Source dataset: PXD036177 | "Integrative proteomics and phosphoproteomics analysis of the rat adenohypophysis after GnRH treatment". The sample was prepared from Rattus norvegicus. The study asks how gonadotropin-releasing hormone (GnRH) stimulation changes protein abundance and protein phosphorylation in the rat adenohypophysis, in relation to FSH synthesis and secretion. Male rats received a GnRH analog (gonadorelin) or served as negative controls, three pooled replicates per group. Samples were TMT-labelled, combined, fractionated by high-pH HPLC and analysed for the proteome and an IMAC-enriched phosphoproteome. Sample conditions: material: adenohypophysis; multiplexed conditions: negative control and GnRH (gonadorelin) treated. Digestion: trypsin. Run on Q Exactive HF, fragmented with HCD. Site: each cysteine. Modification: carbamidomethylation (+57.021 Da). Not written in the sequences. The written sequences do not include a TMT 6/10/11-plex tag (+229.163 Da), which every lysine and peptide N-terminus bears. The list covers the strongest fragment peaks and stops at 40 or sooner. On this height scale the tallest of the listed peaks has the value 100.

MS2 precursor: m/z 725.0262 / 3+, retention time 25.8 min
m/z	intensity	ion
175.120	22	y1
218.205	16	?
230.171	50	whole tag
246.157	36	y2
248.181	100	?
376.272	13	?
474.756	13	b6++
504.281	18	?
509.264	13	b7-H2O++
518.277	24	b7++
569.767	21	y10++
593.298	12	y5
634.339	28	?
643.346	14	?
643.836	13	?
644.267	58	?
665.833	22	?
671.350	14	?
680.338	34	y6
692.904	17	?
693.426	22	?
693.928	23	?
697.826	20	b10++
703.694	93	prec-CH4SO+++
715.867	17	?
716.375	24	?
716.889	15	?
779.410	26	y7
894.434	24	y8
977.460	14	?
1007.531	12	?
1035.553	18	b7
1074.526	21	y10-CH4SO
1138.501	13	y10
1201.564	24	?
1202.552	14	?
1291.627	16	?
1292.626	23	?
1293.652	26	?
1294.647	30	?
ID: RVTCTTSPM(+15.99)DVSFAEAR
Estimated probability: 99%
Runners-up: none in contention
PTMs: oxidation on M9 | Formula: C87[13C]4H150N25[15N]O31S2 | Error: +2.8 ppm | Explained intensity: 44% | Bond coverage: 8 of 16 | Measured neutral mass: 2172.057 Da | Residues whose order the peaks leave open: R1-T6, P8-M9, F13-E15